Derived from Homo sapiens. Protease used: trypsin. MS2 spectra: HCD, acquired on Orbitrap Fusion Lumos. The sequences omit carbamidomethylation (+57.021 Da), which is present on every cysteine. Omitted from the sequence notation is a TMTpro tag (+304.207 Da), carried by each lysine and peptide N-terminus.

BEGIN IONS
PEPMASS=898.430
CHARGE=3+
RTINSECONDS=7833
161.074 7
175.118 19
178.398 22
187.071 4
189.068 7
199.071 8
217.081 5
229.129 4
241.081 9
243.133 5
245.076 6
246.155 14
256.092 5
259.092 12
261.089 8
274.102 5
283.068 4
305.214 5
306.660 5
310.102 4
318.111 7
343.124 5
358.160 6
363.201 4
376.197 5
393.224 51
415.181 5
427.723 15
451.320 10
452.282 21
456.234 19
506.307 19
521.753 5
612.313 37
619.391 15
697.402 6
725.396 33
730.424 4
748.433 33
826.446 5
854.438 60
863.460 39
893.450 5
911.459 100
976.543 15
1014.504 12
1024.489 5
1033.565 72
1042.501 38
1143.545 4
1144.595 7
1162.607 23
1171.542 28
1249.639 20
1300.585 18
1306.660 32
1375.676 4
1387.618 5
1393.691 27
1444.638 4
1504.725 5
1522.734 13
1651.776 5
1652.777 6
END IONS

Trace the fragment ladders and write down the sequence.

Precursor: m/z 898.430; charge: 3+; neutral mass: 2692.268 Da.

y series read C-terminus first; origin at water plus a proton (19.018):
y1 175.118: +156.100 = R
y2 246.155: +71.037 = A
y3 393.224: +147.069 = F
y4 506.307: +113.083 = L/I
y5 619.391: +113.084 = L/I
y6 748.433: +129.042 = E
y7 863.460: +115.027 = D
y8 976.543: +113.083 = L/I
y9 1033.565: +57.022 = G
y10 1162.607: +129.042 = E
y11 1249.639: +87.032 = S
y12 1306.660: +57.021 = G
y13 1393.691: +87.031 = S
y14 1522.734: +129.043 = E
y15 1651.776: +129.042 = E
From the last y ion up to MH+: 1041.50 = an unresolved gap

Reading the b ions from the N-terminus, with a proton (1.007) as the start:
b1 452.282: +451.275 = F with the terminal +304.21
b2 612.313: +160.031 = C(+57.02)
b3 725.396: +113.083 = L/I
b4 854.438: +129.042 = E
b5 911.459: +57.021 = G
b6 1042.501: +131.042 = M
b7 1171.542: +129.041 = E
b8 1300.585: +129.043 = E
b9 1387.618: +87.033 = S
b10 1444.638: +57.020 = G

The spectrum matches FCLEGMEESGSEGLDELIFAR, whose calculated mass is 2692.269 Da. The ladders do not distinguish L from I.

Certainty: 0.99
Assigned peaks: y(1) (175.118) | y(2) (246.155) | y(3) (393.224) | y(4) (506.307) | y(5) (619.391) | y(6) (748.433) | y(7) (863.460) | y(8) (976.543) | y(9) (1033.565) | y(10) (1162.607) | y(11) (1249.639) | y(12) (1306.660) | y(13) (1393.691) | y(14) (1522.734) | y(15) (1651.776) | b(1) (452.282) | b(2) (612.313) | b(3) (725.396) | b(4) (854.438) | b(5) (911.459) | b(6) (1042.501) | b(7) (1171.542) | b(8) (1300.585) | b(9) (1387.618) | b(10) (1444.638) | y(2)-NH3 (229.129) | y(3)-NH3 (376.197) | y(6)-H2O (730.424) | y(10)-H2O (1144.595) | y(13)-H2O (1375.676) | y(14)-H2O (1504.725) | b(5)-H2O (893.450) | b(6)-H2O (1024.489) | a(3) (697.402) | a(4) (826.446) | a(6) (1014.504) | a(7) (1143.545) | int(GM-CO) (161.074) | int(EG) (187.071) | int(GM) (189.068) | int(ES-H2O) (199.071) | int(ES) (217.081) | int(EE-H2O) (241.081) | int(LE) (243.133) | int(DE) (245.076) | int(ESG-H2O) (256.092) | int(EE) (259.092) | int(ME) (261.089) | int(ESG) (274.102) | int(EGM) (318.111) | int(LDE) (358.160) | int(EGLD) (415.181) | whole tag (305.214) | y(15) M+1 (1652.777)